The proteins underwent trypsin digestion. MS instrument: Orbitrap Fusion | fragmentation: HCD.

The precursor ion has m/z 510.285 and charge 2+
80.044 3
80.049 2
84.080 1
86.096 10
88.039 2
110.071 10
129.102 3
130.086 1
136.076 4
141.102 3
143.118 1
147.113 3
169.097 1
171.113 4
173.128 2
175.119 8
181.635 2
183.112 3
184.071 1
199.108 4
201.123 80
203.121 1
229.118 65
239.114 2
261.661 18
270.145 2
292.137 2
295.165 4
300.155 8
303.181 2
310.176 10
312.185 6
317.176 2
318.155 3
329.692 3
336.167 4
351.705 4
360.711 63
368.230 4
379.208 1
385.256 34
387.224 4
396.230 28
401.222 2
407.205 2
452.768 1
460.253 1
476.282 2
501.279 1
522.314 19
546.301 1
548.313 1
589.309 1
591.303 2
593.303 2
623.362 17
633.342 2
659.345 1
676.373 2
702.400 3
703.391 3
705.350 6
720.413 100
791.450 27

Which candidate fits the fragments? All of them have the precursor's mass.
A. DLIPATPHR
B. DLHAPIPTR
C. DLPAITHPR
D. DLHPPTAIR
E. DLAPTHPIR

E, sequence DLAPTHPIR.

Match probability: 99%
Peak assignments:
* 175.12 = y1
* 385.26 = y3
* 522.31 = y4
* 261.66 = y4^2+
* 623.36 = y5
* 312.19 = y5^2+
* 720.41 = y6
* 360.71 = y6^2+
* 791.45 = y7
* 396.23 = y7^2+
* 452.77 = y8^2+
* 229.12 = b2
* 300.16 = b3
* 368.23 = y3-NH3
* 303.18 = y5-H2O^2+
* 702.40 = y6-H2O
* 703.39 = y6-NH3
* 351.71 = y6-H2O^2+
* 387.22 = y7-H2O^2+
* 88.04 = a1
* 201.12 = a2
* 501.28 = precursor-H2O^2+
* 141.10 = int. AP-CO
* 169.10 = int. AP
* 171.11 = int. PT-CO
* 199.11 = int. PT
* 239.11 = int. TH
* 270.15 = int. APT
* 318.16 = int. PTH-H2O
* 336.17 = int. PTH
* 407.21 = int. APTH
* 546.30 = int. PTHPI
* 86.10 = Imm-L/I
* 110.07 = Imm-H